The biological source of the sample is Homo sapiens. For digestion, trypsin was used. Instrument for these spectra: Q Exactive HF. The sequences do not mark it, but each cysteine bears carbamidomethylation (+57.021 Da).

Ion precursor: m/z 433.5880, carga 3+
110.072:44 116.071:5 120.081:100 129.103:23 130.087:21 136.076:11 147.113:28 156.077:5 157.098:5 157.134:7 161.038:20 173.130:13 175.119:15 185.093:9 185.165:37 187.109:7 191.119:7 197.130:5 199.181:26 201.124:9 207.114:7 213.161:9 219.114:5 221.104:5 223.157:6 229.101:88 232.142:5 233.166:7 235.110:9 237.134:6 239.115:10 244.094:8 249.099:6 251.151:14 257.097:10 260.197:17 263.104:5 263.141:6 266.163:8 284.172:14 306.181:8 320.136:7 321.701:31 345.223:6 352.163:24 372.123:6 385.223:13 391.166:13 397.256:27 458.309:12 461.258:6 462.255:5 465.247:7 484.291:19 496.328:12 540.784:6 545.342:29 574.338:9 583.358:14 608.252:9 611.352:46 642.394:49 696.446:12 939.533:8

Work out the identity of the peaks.
147.113 [y1]; 284.172 [y2]; 385.223 [y3]; 484.291 [y4]; 583.358 [y5]; 696.446 [y6]; 939.533 [y8]; 213.161 [b2]; 129.103 [y1-18]; 130.087 [y1-17]; 266.163 [y2-18]; 461.258 [y8-18(2+)]; 185.165 [a2]; 391.166 [internal FDQ]; 110.072 [H immonium]; 120.081 [F immonium]

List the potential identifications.
VIFDQLVVTHK
Match confidence: 0.99